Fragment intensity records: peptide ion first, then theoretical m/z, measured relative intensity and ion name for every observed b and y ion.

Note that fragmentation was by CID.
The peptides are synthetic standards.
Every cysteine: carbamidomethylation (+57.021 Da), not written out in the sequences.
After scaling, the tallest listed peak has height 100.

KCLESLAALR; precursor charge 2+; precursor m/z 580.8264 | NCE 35
175.119 4 y1
272.184 7 y5++
288.203 4 y2
289.133 8 b2
359.240 6 y3
402.217 6 b3
430.277 12 y4
437.229 1 b8++
493.771 2 b9++
516.779 14 y9++
531.260 10 b4
543.361 7 y5
618.292 1 b5
630.393 28 y6
731.376 4 b6
759.436 31 y7
802.413 4 b7
872.520 51 y8
873.450 23 b8
986.534 7 b9
1032.551 100 y9

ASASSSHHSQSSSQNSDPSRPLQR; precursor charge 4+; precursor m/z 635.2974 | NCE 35
426.683 1 b9++
427.254 100 y7++
491.210 3 b6
513.314 3 y4
528.283 2 y9++
534.229 3 b11++
585.305 7 y10++
591.954 12 y16+++
623.925 2 b19+++
628.269 3 b7
649.334 4 y11++
683.327 11 y18+++
685.290 3 b14++
692.850 11 y12++
712.337 15 y19+++
736.366 10 y13++
741.348 25 y20+++
742.311 18 b15++
765.327 9 b8
770.359 51 y21+++
779.882 24 y14++
788.690 18 b23+++
794.038 69 y22+++
823.048 13 y23+++
843.341 41 b17++
853.500 3 y7
887.427 10 y16++
955.957 5 y17++

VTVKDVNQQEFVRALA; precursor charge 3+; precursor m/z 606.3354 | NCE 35
201.123 1 b2
428.287 1 b4
430.277 7 y4
442.745 4 b8++
467.261 3 y8++
506.775 11 b9++
529.346 7 y5
531.291 2 y9++
571.296 22 b10++
588.312 4 y10++
642.382 3 b6
644.830 5 b11++
676.414 23 y6
694.364 7 b12++
695.360 3 y12++
756.425 3 b7
759.407 2 y13++
772.415 5 b13++
805.457 10 y7
807.934 100 b14++
808.941 15 y14++
864.476 38 b15++
884.484 2 b8
933.515 2 y8

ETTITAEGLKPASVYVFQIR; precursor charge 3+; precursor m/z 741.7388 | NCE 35
282.169 1 y4++
288.203 8 y2
332.145 4 b3
413.235 15 y6++
416.262 17 y3
445.229 3 b4
462.769 2 y7++
506.285 2 y8++
522.782 2 b10++
546.277 4 b5
563.330 90 y4
571.309 2 b11++
590.330 100 y10++
617.314 10 b6
650.343 3 b13++
654.377 60 y11++
662.398 59 y5
699.877 10 b14++
710.919 12 y12++
746.357 4 b7
781.409 13 b15++
803.378 4 b8
803.951 51 y14++
825.462 93 y6
830.943 18 b16++
839.470 48 y15++
889.994 96 y16++
904.477 7 b17++
916.462 18 b9
924.530 9 y7
946.536 12 y17++
968.507 8 b18++
997.060 34 y18++
1011.562 9 y8
1025.049 4 b19++
1044.557 23 b10
1047.583 3 y19++
1082.599 3 y9
1179.652 28 y10
1212.647 3 b12
1299.679 2 b13
1398.747 6 b14

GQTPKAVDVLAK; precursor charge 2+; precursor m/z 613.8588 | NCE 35
186.087 7 b2
218.150 13 y2
287.135 13 b3
331.234 6 y3
341.698 6 b7++
358.221 6 y7++
384.188 4 b4
399.211 6 b8++
422.269 11 y8++
430.302 70 y4
448.745 6 b9++
470.795 61 y9++
505.287 11 b10++
512.283 24 b5
521.319 48 y10++
540.806 6 b11++
545.329 7 y5
583.320 17 b6
585.348 33 y11++
644.398 9 y6
682.388 9 b7
715.435 20 y7
797.415 69 b8
843.530 9 y8
896.484 20 b9
940.583 100 y9
1009.568 24 b10
1041.630 19 y10
1080.605 28 b11

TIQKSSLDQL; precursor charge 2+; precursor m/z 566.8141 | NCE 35
215.139 34 b2
260.160 7 y2
343.198 16 b3
375.187 16 y3
437.237 6 b8++
459.748 43 y8++
471.293 11 b4
488.271 8 y4
501.267 69 b9++
516.290 4 y9++
558.325 58 b5
575.304 2 y5
645.357 8 b6
662.336 14 y6
758.441 29 b7
790.430 26 y7
873.468 24 b8
918.489 100 y8
1001.526 8 b9

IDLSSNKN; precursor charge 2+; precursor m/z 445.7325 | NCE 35
133.061 7 y1
229.118 56 b2
261.156 3 y2
331.677 11 y6++
342.202 26 b3
375.199 8 y3
379.706 9 b7++
389.190 6 y7++
429.234 18 b4
462.231 27 y4
516.266 2 b5
549.263 68 y5
630.309 4 b6
662.347 100 y6
758.404 36 b7
777.374 20 y7

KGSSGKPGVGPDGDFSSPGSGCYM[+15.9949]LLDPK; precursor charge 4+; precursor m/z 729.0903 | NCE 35
244.166 18 y2
359.193 24 y3
360.188 6 b4
472.277 2 y4
528.249 2 y8++
534.278 2 b12++
556.759 3 y9++
572.273 2 b19+++
585.361 4 y5
600.275 3 y10++
601.283 3 b20+++
620.302 7 b14++
673.634 4 b22+++
677.312 34 y12++
693.836 5 b15++
720.828 5 y13++
737.352 4 b16++
764.345 2 y14++
777.000 13 b24+++
780.868 61 b17++
814.695 25 b25+++
837.879 2 y15++
852.390 100 b26+++
857.905 7 b19++
890.732 59 b27+++
895.459 7 y7
901.421 9 b20++
923.083 1 b28+++
923.903 1 y17++
929.932 4 b21++
1009.947 5 b22++
1055.490 3 y8
1091.479 2 b23++
1112.511 4 y9
1164.997 4 b24++
1221.539 6 b25++

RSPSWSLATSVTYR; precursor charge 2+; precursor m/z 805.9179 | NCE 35
244.140 1 b2
338.182 2 y2
341.193 1 b3
399.211 2 y7++
428.225 2 b4
439.230 1 y3
499.269 1 y9++
537.272 2 b10++
586.807 2 b11++
592.309 8 y10++
614.305 4 b5
625.330 4 y5
635.825 2 y11++
637.330 4 b12++
684.351 5 y12++
701.337 6 b6
718.862 4 b13++
726.378 5 y6
727.867 4 y13++
797.415 100 y7
814.421 4 b7
885.458 5 b8
910.499 5 y8
986.505 4 b9
997.531 6 y9
1073.537 1 b10
1172.606 8 b11
1183.611 4 y10
1270.643 2 y11
1273.654 5 b12
1367.695 14 y12
1436.717 6 b13
1454.727 8 y13

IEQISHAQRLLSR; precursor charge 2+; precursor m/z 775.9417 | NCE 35
243.134 2 b2
262.151 2 y2
371.193 14 b3
375.235 3 y3
422.262 1 y7++
454.235 1 b8++
484.277 5 b4
488.319 10 y4
490.791 6 y8++
532.286 9 b9++
534.307 6 y9++
571.309 2 b5
588.828 20 b10++
590.849 6 y10++
644.420 3 y5
645.370 20 b11++
654.878 100 y11++
688.886 7 b12++
708.367 6 b6
719.400 6 y12++
779.405 2 b7
843.516 3 y7
907.463 3 b8
980.575 3 y8
1063.564 6 b9
1067.607 3 y9
1176.648 3 b10
1289.732 5 b11
1376.765 6 b12

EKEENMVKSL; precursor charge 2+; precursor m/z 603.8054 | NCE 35
219.134 56 y2
347.229 100 y3
446.297 44 y4
516.230 22 b4
538.258 89 b9++
539.284 44 y9++
577.338 56 y5
691.381 33 y6
820.423 22 y7
860.382 44 b7
949.466 56 y8
988.477 44 b8